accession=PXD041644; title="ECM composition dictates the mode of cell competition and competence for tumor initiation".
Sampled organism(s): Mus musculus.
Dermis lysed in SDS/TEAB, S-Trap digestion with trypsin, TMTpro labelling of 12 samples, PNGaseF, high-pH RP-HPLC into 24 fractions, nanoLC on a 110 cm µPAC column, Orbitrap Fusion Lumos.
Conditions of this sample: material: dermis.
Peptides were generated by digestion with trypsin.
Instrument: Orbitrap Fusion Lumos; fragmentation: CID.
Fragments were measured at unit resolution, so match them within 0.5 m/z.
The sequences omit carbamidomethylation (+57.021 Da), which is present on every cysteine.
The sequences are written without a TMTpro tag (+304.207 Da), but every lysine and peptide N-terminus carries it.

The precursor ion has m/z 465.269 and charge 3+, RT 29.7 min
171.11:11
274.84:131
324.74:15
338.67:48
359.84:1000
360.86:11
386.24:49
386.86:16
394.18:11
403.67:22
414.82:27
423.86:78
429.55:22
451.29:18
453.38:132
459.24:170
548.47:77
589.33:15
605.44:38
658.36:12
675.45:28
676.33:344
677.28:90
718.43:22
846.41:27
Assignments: 274.84 -> y2 2+ or b3 2+, 338.67 -> y4 2+, 359.84 -> b5 2+, 459.24 -> y7 2+ or b2-H2O, 676.33 -> y4, 677.28 -> y4 M+1, 718.43 -> b5
Possible identities:
1) GDAGP(+15.99)AGPK (confidence 0.65)